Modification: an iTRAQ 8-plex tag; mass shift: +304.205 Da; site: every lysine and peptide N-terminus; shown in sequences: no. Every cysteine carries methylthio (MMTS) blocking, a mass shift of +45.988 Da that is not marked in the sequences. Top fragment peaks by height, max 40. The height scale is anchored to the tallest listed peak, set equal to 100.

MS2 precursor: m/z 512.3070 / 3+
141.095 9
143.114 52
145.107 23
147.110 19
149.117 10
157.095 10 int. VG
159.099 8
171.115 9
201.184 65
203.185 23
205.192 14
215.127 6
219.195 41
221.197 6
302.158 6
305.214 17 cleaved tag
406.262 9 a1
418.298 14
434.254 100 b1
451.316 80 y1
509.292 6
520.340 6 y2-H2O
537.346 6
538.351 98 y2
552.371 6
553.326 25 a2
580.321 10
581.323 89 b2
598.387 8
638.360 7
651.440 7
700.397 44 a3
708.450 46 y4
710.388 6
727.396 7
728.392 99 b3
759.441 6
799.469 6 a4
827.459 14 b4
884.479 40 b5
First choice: EFFVGLSK [99%]
Molecular formula: C59[13C]14H115N15[15N]2O18 | Calculated monoisotopic mass: 1533.9016 Da | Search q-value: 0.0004 | Precursor neutral mass: 1533.899 Da

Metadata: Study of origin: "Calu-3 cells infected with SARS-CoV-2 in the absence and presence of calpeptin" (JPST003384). This sample is of Homo sapiens origin. Recorded for this sample: strain: Calu-3; material: cells. Protein digestion was performed with trypsin. The measurements were made on TripleTOF 5600.